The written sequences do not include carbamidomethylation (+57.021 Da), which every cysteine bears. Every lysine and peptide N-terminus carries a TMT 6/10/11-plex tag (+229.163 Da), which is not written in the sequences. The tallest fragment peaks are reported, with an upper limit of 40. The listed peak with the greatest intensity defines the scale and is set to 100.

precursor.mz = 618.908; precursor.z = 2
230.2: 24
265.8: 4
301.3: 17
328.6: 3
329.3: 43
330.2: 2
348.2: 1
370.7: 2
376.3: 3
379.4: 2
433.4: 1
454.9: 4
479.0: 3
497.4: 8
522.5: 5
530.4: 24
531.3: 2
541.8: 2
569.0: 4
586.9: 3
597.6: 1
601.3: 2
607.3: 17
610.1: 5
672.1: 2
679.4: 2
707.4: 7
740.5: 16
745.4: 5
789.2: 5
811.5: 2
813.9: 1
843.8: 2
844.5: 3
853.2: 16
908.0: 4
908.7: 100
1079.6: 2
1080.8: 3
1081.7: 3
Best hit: VPAPLPGK
Estimated probability: 0.99
Other contenders: none
Modifications: only the fixed ones; Theoretical neutral mass: 1235.8007 Da; Share of listed intensity explained: 66%; Bond coverage: 6 of 7; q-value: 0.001; Protein: Ornithine cyclodeaminase (PAPYR_8564, A0ABQ8UAD1); Residues: 320-327; Organism: Paratrimastix pyriformis; Residues the ladder does not order: P4-L5
Ion assignments: [(301.3, "a(1)"), (329.3, "b(1)"), (370.7, "y(5)^2"), (376.3, "y(1)"), (433.4, "y(2)"), (454.9, "y(7)^2"), (497.4, "b(3)"), (530.4, "y(3)"), (531.3, "y(3)+i"), (610.1, "precursor-H2O^2"), (707.4, "b(5)"), (740.5, "y(5)"), (811.5, "y(6)"), (908.7, "y(7)")]

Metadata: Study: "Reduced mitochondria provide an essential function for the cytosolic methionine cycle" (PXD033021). The biological material was derived from Paratrimastix pyriformis. Sample details: material: cells; tmt channels: differential centrifugation subcellular fractions (LOPIT). Proteins were subjected to digestion with trypsin. Instrument = Orbitrap Fusion; fragmentation = CID. Fragment masses are of low resolution, good to about 0.5 m/z.